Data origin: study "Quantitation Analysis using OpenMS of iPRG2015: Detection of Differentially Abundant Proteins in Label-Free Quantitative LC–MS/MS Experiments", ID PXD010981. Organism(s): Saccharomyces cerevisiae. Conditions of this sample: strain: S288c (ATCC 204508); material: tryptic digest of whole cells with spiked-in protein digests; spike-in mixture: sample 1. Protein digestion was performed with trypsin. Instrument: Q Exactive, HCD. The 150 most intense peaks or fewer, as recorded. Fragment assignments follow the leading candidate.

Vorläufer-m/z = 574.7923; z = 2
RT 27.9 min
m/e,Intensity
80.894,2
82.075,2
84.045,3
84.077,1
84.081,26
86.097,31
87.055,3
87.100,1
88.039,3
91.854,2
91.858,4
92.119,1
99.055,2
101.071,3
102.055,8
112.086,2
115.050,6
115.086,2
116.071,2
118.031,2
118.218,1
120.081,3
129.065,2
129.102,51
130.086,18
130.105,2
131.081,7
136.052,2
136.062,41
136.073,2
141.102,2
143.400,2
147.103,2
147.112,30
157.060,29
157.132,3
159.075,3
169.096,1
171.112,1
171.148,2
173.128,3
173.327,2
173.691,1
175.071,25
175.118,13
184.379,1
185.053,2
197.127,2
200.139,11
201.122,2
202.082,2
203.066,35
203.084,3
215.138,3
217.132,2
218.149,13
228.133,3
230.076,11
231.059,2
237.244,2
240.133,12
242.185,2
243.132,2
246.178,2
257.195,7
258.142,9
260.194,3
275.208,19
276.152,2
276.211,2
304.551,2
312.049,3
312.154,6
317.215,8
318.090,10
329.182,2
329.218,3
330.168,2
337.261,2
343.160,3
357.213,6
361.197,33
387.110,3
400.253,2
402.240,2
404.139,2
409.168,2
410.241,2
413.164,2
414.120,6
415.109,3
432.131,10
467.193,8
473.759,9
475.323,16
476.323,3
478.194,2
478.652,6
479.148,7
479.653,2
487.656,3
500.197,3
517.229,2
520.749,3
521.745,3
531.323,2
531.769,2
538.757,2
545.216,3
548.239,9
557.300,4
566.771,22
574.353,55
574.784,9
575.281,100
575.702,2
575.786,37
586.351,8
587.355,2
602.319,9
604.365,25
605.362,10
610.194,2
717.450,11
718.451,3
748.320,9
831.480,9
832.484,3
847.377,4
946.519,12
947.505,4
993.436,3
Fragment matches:
147.112	y1 +K
275.208	y2 +K
475.323	y4 +SI
604.365	y5 +E
717.450	y6 +I
831.480	y7 +N
946.519	y8 +D
473.759	y8++
203.066	b2 +SD
318.090	b3 +D
432.131	b4 +N
545.216	b5 +I
129.102	y1-H2O
130.086	y1-NH3
257.195	y2-H2O
586.351	y5-H2O
185.053	b2-H2O
414.120	b4-H2O
415.109	b4-NH3
175.071	a2
404.139	a4
312.154	int IES-H2O
329.218	int SIK
330.168	int IES
343.160	int DNI
84.045	imm. E-H2O
84.081	imm. K-NH3
86.097	imm. L/I
87.055	imm. N
88.039	imm. D
102.055	imm. E
87.100	imm. L/I isotope
130.105	y1-H2O isotope
276.211	y2 isotope
476.323	y4 isotope
587.355	y5-H2O isotope
718.451	y6 isotope
832.484	y7 isotope
Putative peptide: SDDNIESIKK, near certain, 99%
Modifications: none
Theoretical neutral mass: 1147.5721 Da
Precursor mass error: -1.8 ppm
Matched intensity: 40%
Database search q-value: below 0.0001
Protein match: Uridylate kinase (URA6, P15700)
Location: 149-158
Species: Saccharomyces cerevisiae